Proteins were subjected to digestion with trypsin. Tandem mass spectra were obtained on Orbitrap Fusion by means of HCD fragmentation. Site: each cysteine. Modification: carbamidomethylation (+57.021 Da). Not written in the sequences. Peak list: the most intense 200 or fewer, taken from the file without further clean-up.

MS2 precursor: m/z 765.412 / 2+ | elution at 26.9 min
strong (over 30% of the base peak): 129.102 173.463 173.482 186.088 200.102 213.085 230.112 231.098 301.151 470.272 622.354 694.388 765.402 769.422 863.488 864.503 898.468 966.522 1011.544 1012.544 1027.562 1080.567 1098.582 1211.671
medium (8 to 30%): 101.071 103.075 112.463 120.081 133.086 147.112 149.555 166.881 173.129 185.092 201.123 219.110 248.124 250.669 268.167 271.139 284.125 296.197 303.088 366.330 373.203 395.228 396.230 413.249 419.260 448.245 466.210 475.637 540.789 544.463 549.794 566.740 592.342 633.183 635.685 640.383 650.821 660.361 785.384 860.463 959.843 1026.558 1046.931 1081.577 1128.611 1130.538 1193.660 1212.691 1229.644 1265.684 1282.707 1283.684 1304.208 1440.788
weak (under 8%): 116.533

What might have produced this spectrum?
1. LGK(+114.04)GGLEELSLAQT (prob. 99%)

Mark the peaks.
y2: 248.124
b3: 413.249
b4: 470.272
b6: 640.383
b7: 769.422
b8: 898.468
b9: 1011.544
b10: 1098.582
b10^2: 549.794
b11: 1211.671
b12: 1282.707
y2-H2O: 230.112
y2-NH3: 231.098
y3-H2O: 301.151
b10-H2O: 1080.567
b10-H2O^2: 540.789
b11-H2O: 1193.660
b12-NH3: 1265.684
imm Q: 101.071
b9 M+1: 1012.544
b10-H2O M+1: 1081.577

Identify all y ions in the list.
y2.

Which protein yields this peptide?
H(+)/Cl(-) exchange transporter 7 (Clcn7, O70496), residues 790 to 803.

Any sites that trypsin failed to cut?
Missed cleavages: none.

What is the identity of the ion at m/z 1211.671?
The annotation at m/z 1211.671 is b11, which stands for the first 11 residues (LGKGGLEELSL), charge 1+.